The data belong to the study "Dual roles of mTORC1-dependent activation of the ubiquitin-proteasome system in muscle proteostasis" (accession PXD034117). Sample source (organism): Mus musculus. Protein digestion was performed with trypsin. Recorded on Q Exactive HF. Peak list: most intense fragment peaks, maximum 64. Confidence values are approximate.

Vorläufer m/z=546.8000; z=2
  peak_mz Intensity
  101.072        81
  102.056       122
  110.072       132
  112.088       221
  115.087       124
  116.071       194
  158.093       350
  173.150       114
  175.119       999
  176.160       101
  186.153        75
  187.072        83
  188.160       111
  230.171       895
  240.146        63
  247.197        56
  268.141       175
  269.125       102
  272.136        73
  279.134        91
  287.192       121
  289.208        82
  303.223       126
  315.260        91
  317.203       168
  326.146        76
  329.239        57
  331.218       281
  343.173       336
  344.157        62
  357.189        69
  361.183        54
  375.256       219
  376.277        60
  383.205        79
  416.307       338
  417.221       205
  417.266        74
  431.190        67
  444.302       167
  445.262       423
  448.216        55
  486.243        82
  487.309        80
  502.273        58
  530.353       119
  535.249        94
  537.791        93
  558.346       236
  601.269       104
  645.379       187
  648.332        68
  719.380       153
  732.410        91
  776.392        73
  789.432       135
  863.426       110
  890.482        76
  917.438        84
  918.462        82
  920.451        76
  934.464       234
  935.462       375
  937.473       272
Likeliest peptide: [TMT6plex]-SQLSSGER
How sure: confident
PTMs: a TMT 6/10/11-plex tag on the N-terminus; Chemical formula: C41[13C]4H78N13[15N]O17; Calculated monoisotopic mass: 1091.5774 Da; Error: +7.4 ppm; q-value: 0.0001; Source protein: Mapk-regulated corepressor-interacting protein 1 (Mcrip1, Q3UGS4); Species: Mus musculus; Precursor neutral mass: 1091.585 Da
Fragment matches:
101.072  imm Q
102.056  imm E
112.088  imm R-NH3
158.093  y1-NH3
175.119  y1
230.171  whole tag
289.208  a1
317.203  b1
343.173  y3-H2O
344.157  y3-NH3
361.183  y3
417.266  a2
431.190  y4-NH3
445.262  b2
448.216  y4
530.353  a3
535.249  y5
537.791  precursor-H2O²⁺
558.346  b3
645.379  b4
648.332  y6
732.410  b5
776.392  y7
789.432  b6